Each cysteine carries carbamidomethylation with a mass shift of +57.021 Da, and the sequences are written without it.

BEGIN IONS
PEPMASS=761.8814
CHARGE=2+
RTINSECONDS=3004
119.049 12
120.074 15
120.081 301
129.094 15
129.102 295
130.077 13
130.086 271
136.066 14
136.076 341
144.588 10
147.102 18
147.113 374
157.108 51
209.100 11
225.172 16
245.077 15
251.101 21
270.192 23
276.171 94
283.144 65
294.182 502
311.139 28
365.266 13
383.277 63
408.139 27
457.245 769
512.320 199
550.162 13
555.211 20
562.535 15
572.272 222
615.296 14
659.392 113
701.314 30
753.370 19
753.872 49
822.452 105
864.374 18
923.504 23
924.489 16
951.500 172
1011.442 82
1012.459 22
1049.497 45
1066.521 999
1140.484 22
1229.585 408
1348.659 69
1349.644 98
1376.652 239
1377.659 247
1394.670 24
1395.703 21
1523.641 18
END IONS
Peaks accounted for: y1 (147.113) | y2 (294.182) | y3 (457.245) | y4 (572.272) | y5 (701.314) | y6 (864.374) | y7 (1011.442) | y8 (1140.484) | b2 (270.192) | b3 (383.277) | b4 (512.320) | b5 (659.392) | b6 (822.452) | b7 (951.500) | b8 (1066.521) | b9 (1229.585) | b9(2+) (615.296) | b10 (1376.652) | y1-H2O (129.102) | y1-NH3 (130.086) | y2-H2O (276.171) | b3-H2O (365.266) | b8-NH3 (1049.497) | a7 (923.504) | a10 (1348.659) | precursor-NH3(2+) (753.370) | internal ED (245.077) | internal FY-CO (283.144) | internal FY (311.139) | internal YED (408.139) | internal FYED (555.211) | imm F (120.081) | imm Y (136.076) | b10 13C (1377.659)
Best match: RLIEFYEDYFK, 99%
PTMs: none; Molecular formula: C74H103N15O20; Error: -1.4 ppm; Share of listed intensity explained: 93%; Residues whose order the peaks leave open: R1-L2

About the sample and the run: Sample from Homo sapiens. Proteins were cut into peptides with trypsin. MS2 fragmentation method: HCD.